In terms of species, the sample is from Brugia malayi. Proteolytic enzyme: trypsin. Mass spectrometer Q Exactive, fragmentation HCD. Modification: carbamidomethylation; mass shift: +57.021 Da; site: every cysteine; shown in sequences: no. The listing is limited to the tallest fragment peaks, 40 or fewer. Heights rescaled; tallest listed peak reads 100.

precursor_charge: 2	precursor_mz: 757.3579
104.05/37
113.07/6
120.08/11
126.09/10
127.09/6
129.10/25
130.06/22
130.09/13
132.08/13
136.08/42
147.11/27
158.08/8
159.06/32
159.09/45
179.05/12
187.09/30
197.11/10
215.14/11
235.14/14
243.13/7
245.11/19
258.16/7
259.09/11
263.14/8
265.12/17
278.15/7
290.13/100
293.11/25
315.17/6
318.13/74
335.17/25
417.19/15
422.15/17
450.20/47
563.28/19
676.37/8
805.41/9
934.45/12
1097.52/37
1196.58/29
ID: MWVYEEIIN[+0.9840]GMK, 99%
Modified residues: deamidation on N9
Molecular formula: C69H104N14O20S2
Monoisotopic mass: 1512.6993 Da
Bond coverage: 10 of 11
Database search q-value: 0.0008
From protein: Glycerol-3-phosphate dehydrogenase [NAD(+)] (Bm13970, A0A1I9G4K6)
Taxon: Brugia malayi
Measured neutral mass: 1512.701 Da
Order not shown by the fragments: M1-W2
Matched peaks:
* 104.05 = Imm-M
* 129.10 = y1-H2O
* 130.09 = y1-NH3
* 136.08 = Imm-Y
* 147.11 = y1
* 159.09 = Imm-W
* 215.14 = int(EI-CO)
* 235.14 = int(VY-CO)
* 243.13 = int(EI)
* 259.09 = int(EE)
* 263.14 = int(VY)
* 265.12 = int(YE-CO)
* 278.15 = y2
* 290.13 = a2
* 293.11 = int(YE)
* 318.13 = b2
* 335.17 = y3
* 417.19 = b3
* 422.15 = int(YEE)
* 450.20 = y4
* 563.28 = y5
* 676.37 = y6
* 805.41 = y7
* 934.45 = y8
* 1097.52 = y9
* 1196.58 = y10